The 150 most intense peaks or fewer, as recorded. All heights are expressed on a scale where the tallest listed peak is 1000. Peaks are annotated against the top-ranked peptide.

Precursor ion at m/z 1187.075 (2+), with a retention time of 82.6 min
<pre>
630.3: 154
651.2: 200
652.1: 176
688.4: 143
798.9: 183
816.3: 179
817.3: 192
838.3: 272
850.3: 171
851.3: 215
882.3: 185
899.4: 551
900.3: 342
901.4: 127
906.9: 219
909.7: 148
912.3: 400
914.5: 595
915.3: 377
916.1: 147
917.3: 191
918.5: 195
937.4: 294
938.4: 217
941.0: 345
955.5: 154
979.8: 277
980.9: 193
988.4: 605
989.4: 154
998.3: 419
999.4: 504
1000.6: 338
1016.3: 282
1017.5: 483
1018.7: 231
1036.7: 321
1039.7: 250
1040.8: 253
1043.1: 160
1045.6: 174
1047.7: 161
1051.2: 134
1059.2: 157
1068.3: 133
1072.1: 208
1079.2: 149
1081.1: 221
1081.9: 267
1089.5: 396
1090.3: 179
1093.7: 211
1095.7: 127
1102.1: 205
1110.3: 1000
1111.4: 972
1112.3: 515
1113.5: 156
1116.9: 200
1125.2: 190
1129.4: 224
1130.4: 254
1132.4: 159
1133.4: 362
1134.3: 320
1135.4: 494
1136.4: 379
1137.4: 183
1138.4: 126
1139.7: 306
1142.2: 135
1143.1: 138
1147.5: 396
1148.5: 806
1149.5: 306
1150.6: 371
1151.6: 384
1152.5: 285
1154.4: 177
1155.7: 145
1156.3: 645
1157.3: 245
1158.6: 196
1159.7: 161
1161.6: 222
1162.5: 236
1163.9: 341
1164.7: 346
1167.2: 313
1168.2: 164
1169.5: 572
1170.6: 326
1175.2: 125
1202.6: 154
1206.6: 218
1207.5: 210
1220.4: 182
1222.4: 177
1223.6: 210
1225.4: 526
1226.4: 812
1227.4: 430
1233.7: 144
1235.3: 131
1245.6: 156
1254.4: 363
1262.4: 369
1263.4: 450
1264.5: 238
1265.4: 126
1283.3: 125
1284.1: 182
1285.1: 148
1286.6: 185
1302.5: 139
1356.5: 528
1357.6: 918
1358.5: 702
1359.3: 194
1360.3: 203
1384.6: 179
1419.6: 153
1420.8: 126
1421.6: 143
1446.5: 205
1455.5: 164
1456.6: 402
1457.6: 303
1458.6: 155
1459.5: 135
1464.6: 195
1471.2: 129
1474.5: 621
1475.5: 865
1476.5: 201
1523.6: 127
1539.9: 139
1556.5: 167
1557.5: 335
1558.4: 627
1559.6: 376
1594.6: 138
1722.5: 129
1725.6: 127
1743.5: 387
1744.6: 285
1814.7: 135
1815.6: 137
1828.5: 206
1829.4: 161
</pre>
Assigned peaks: 651.2 (y5) | 851.3 (y7) | 1226.4 (y10) | 1357.6 (y11) | 1456.6 (y12) | 1557.5 (y13) | 1743.5 (y15) | 1814.7 (y16) | 1045.6 (y18(2+)) | 1102.1 (y19(2+)) | 630.3 (b6) | 816.3 (b8) | 917.3 (b9) | 1016.3 (b10) | 1147.5 (b11) | 1262.4 (b12) | 899.4 (b9-H2O) | 1129.4 (b11-H2O) | 1130.4 (b11-NH3) | 900.3 (b9-H2O M+1) | 1227.4 (y10 M+1) | 1358.5 (y11 M+1) | 1457.6 (y12 M+1) | 1744.6 (y15 M+1) | 1815.6 (y16 M+1)
Call: GLLQFAGETVMDPYAQ(deam)FEVEK
Confidence: high
Mods: deamidation on Q16
Formula: C108H161N23O35S
Theoretical neutral mass: 2372.1246 Da
Matched intensity: 20%
Cleavages seen: 11 of 20
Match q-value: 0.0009

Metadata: The sample was digested using trypsin. Fragmentation: CID. Fragments were measured at unit resolution, so match them within 0.5 m/z.